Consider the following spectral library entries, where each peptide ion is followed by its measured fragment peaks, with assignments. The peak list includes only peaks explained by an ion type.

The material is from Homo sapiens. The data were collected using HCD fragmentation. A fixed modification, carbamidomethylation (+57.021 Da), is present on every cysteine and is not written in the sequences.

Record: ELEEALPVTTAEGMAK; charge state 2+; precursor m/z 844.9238
129.103   3 <y(1)-H2O>
130.086   2 <y(1)-NH3>
147.113   3 <y(1)>
157.134   2 <int(AL-CO)>
169.134   3 <int(PV-CO)>
183.151   2 <int(LP-CO)>
185.128   3 <int(AL)>
197.129   13 <int(PV)>
201.087   9 <int(EA)>
211.144   1 <int(LP)>
215.140   14 <a(2)>
218.151   2 <y(2)>
225.123   10 <b(2)-H2O>
241.082   15 <int(EE-H2O)>
243.135   18 <b(2)>
259.093   15 <int(EE)>
312.119   12 <int(EEA-H2O)>
314.172   3 <int(EAL)>
330.130   22 <int(EEA)>
354.167   13 <b(3)-H2O>
372.178   8 <b(3)>
406.213   13 <y(4)>
443.212   3 <int(LEEA)>
483.209   9 <b(4)-H2O>
535.258   3 <y(5)>
554.247   5 <b(5)-H2O>
572.258   4 <b(5)>
707.337   8 <y(7)>
808.395   12 <y(8)>
1004.509   100 <y(10)>
1117.592   13 <y(11)>
1317.681   3 <y(13)>
Confidence: near certain

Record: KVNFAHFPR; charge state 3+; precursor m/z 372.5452
110.072   79 <Imm-H>
120.082   77 <Imm-F>
158.094   4 <y(1)-NH3>
175.120   37 <y(1)>
186.125   6 <int(VN-CO)>
209.105   4 <int(AH)>
210.161   3 <b(2)-H2O>
211.146   6 <b(2)-NH3>
214.120   28 <int(VN)>
234.125   22 <int(NF-CO)>
254.163   4 <y(2)-H2O>
255.147   11 <y(2)-NH3>
257.141   6 <int(HF-CO)>
262.120   13 <int(NF)>
272.174   84 <y(2)>
278.655   47 <y(4)++>
285.136   9 <int(HF)>
314.174   13 <y(5)++>
325.189   15 <b(3)-NH3>
333.158   12 <int(NFA)>
340.682   14 <b(6)-NH3++>
342.217   5 <b(3)>
349.196   4 <b(6)++>
361.191   16 <int(VNF)>
366.869   51 <precursor-NH3+++>
387.709   17 <y(6)++>
402.219   5 <y(3)-NH3>
419.243   100 <y(3)>
436.217   13 <y(7)-NH3++>
444.730   38 <y(7)++>
461.291   5 <a(4)>
470.218   4 <int(NFAH)>
472.260   20 <b(4)-NH3>
485.753   7 <y(8)-NH3++>
489.288   6 <b(4)>
494.266   47 <y(8)++>
532.329   5 <a(5)>
543.297   22 <b(5)-NH3>
556.304   92 <y(4)>
560.322   14 <b(5)>
627.344   49 <y(5)>
680.355   5 <b(6)-NH3>
697.383   6 <b(6)>
774.409   36 <y(6)>
888.449   12 <y(7)>
Confidence: near certain

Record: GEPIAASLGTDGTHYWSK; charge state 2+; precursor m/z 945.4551
129.103   10 <y(1)-H2O>
143.118   4 <int(LG-CO)>
147.113   13 <y(1)>
159.077   9 <a(2)>
171.114   5 <int(LG)>
183.150   100 <int(PI-CO)>
187.072   10 <b(2)>
211.145   38 <int(PI)>
227.103   5 <int(EP)>
234.146   16 <y(2)>
256.130   4 <a(3)>
282.182   61 <int(PIA)>
284.125   25 <b(3)>
301.131   8 <int(HY)>
353.219   26 <int(PIAA)>
369.215   8 <a(4)>
397.210   8 <b(4)>
420.225   25 <y(3)>
440.251   20 <a(5)>
459.201   8 <int(GTHY)>
468.247   15 <b(5)>
511.290   5 <a(6)>
539.285   10 <b(6)>
583.289   22 <y(4)>
676.322   5 <y(12)++>
720.347   19 <y(5)>
821.398   6 <y(6)>
878.417   34 <y(7)>
993.444   15 <y(8)>
1094.490   12 <y(9)>
1133.506   9 <y(10)-H2O>
1151.514   37 <y(10)>
1264.599   19 <y(11)>
1333.626   10 <y(12)-H2O>
1351.630   51 <y(12)>
1404.665   12 <y(13)-H2O>
1422.672   42 <y(13)>
1475.707   7 <y(14)-H2O>
1493.706   40 <y(14)>
1606.795   8 <y(15)>
Confidence: near certain

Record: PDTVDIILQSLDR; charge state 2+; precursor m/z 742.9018
173.128   9 <int(TV-CO)>
175.119   61 <y(1)>
185.091   17 <a(2)>
201.124   11 <int(TV)>
213.087   47 <b(2)>
296.124   33 <b(3)-H2O>
314.134   44 <b(3)>
316.149   13 <int(DTV)>
395.190   14 <b(4)-H2O>
490.261   30 <y(4)>
510.215   10 <b(5)-H2O>
528.229   50 <b(5)>
618.319   37 <y(5)>
641.316   14 <b(6)>
731.404   64 <y(6)>
734.381   11 <precursor-NH3++>
844.486   77 <y(7)>
957.566   43 <y(8)>
1072.600   100 <y(9)>
Confidence: near certain